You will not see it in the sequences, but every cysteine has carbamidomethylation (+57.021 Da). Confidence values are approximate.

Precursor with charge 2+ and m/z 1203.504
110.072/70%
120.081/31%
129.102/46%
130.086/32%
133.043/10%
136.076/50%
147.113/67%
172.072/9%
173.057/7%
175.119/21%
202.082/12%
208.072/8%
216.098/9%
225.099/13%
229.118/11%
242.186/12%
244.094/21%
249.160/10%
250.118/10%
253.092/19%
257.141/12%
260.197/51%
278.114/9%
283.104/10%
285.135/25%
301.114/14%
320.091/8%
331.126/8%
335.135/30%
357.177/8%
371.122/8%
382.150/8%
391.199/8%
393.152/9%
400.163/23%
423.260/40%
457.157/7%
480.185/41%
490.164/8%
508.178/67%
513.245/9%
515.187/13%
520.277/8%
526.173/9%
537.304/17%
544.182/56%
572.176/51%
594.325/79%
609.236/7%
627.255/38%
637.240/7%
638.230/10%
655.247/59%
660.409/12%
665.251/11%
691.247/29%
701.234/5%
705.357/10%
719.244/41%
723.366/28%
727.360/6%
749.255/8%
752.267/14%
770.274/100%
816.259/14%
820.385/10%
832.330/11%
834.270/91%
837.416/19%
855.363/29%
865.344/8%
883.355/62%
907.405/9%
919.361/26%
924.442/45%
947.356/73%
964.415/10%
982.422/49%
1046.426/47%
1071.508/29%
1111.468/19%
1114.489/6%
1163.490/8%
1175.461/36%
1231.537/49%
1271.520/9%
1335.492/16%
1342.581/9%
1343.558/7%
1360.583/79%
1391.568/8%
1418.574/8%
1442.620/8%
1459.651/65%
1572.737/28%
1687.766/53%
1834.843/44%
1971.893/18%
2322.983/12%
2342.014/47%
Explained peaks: 147.113 is y1+ +K; 260.197 is y2+ +L; 423.260 is y3+ +Y; 537.304 is y4+ +N; 594.325 is y5+ +G; 723.366 is y6+ +E; 837.416 is y7+ +N; 924.442 is y8+ +S; 1071.508 is y9+ +F; 1231.537 is y10+ +C; 1360.583 is y11+ +E; 1459.651 is y12+ +V; 1572.737 is y13+ +I; 1687.766 is y14+ +D; 1834.843 is y15+ +F; 1971.893 is y16+ +H; 173.057 is b2+ +DG; 320.091 is b3+ +M[+15.9949]; 572.176 is b5+ +DH; 719.244 is b6+ +F; 834.270 is b7+ +D; 947.356 is b8+ +I; 1046.426 is b9+ +V; 1175.461 is b10+ +E; 1335.492 is b11+ +C; 129.102 is y1-H2O+; 130.086 is y1-NH3+; 242.186 is y2-H2O+; 520.277 is y4-NH3+; 705.357 is y6-H2O+; 820.385 is y7-NH3+; 1342.581 is y11-H2O+; 1343.558 is y11-NH3+; 1442.620 is y12-NH3+; 371.122 is b4-CH4SO+; 508.178 is b5-CH4SO+; 655.247 is b6-CH4SO+; 701.234 is b6-H2O+; 770.274 is b7-CH4SO+; 816.259 is b7-H2O+; 883.355 is b8-CH4SO+; 982.422 is b9-CH4SO+; 1111.468 is b10-CH4SO+; 1418.574 is b12-CH4SO+; 544.182 is a5+; 691.247 is a6+; 919.361 is a8+; 172.072 is internal-GN; 202.082 is internal-SN; 216.098 is internal-NE-CO; 225.099 is internal-DH-CO; 229.118 is internal-DI; 244.094 is internal-NE; 250.118 is internal-NY-CO; 253.092 is internal-DH; 257.141 is internal-HF-CO; 278.114 is internal-NY; 283.104 is internal-NEG-H2O; 285.135 is internal-HF; 301.114 is internal-NEG; 331.126 is internal-SNE; 335.135 is internal-GNY; 391.199 is internal-NYL; 400.163 is internal-DHF; 513.245 is internal-HFDI; 515.187 is internal-DHFD; 110.072 is imm. H; 120.081 is imm. F; 133.043 is imm. C(cam); 136.076 is imm. Y
Sequences that fit: {"DGM[+15.9949]DHFDIVECFSNEGNYLK": 0.99}
Modifications: oxidation on M3
Formula: C103H148N26O37S2
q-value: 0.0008
Observed mass: 2404.993 Da
Residues the ladder does not order: D1-G2

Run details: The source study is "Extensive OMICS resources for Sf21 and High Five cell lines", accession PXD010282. The study covers Spodoptera frugiperda and Trichoplusia ni. Digestion was done with trypsin. Charge deconvolution was applied to those fragments whose charge was readable.